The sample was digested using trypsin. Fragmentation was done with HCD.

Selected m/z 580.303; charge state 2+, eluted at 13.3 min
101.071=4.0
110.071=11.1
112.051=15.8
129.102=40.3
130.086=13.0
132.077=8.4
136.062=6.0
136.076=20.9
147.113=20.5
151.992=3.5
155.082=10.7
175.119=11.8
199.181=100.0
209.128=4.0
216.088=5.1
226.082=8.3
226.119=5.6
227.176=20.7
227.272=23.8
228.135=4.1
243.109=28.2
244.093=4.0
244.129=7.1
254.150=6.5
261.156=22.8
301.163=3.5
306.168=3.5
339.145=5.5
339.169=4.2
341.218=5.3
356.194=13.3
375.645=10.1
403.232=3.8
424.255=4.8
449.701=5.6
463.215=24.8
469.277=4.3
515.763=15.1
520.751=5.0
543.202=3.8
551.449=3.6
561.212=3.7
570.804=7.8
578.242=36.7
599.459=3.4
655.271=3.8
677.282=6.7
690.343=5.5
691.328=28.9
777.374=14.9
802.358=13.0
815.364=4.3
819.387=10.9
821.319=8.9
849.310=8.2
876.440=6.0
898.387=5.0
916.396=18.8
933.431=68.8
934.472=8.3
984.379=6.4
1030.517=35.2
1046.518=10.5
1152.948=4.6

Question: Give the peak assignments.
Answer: y1 +K at 147.113 | y2 +N at 261.156 | y4 +SD at 463.215 | y5 +D at 578.242 | y6 +I at 691.328 | y7 +Q at 819.387 | y8 +N at 933.431 | y9 +I at 1046.518 | b2 +II at 227.176 | b3 +N at 341.218 | b4 +Q at 469.277 | y1-H2O at 129.102 | y1-NH3 at 130.086 | y2-NH3 at 244.129 | y5-NH3 at 561.212 | y7-NH3 at 802.358 | y8-NH3 at 916.396 | a2 at 199.181 | internal IN at 228.135 | internal NQ at 243.109 | internal INQ at 356.194 | imm Q at 101.071

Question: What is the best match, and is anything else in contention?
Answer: IINQIDSDNK, probability 99%

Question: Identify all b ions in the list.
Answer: b2, b3 and b4.

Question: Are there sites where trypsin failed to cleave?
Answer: None present.

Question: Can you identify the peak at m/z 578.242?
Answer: The peak at m/z 578.242 comes from y5, that is, the last 5 residues (DSDNK), charge 1+.